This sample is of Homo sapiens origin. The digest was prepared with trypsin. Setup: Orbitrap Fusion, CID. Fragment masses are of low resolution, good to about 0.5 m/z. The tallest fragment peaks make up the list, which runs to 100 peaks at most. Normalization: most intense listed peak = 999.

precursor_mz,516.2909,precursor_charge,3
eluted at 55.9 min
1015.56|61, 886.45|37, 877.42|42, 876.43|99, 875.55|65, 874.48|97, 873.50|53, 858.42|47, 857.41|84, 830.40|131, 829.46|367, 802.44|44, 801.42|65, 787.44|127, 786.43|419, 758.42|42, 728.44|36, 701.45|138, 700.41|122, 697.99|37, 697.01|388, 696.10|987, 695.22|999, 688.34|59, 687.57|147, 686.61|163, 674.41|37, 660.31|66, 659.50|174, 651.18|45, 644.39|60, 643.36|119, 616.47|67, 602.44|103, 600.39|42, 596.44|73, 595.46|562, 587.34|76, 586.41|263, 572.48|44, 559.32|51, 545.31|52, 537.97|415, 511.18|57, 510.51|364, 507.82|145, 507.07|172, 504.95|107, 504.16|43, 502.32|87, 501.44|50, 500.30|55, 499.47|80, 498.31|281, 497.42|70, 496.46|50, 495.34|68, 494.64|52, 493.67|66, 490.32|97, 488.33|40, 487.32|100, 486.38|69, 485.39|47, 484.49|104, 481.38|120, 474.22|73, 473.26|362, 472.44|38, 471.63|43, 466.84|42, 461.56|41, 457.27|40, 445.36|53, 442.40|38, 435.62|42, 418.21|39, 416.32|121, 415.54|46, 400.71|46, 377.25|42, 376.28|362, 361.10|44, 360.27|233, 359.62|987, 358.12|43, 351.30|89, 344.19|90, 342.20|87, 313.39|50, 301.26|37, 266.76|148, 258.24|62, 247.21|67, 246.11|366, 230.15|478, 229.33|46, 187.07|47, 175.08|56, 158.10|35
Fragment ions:
y8++ 537.97
b6+ 829.46
precursor-H2O+++ 510.51
b2+ 473.26
y1+ 376.28
b3+ or b9++ 586.41
y2++ 266.76
y4-NH3+ 701.45
b6+ 13C 830.40
b5+ 700.41
y7++ 481.38
b4+ 643.36
y9++ 602.44
b1+ 344.19
b2+ 13C 474.22
b8+ 1015.56
a2+ 445.36
y1+ 13C 377.25
b7+ 886.45
Match: (+229.16)-NEIGGEGERK(+229.16)
Estimated confidence: very strong
Formula: C59[13C]8H113N17[15N]2O22; Monoisotopic mass: 1545.8517 Da; Error: -0.5 ppm; Share of listed intensity explained: 24%; Bond coverage: 9 of 9; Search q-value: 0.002; Source protein: Signal-induced proliferation-associated 1-like protein 1 (SIPA1L1, O43166); Protein positions: 419-428; Species: Homo sapiens; Residues the ladder does not order: none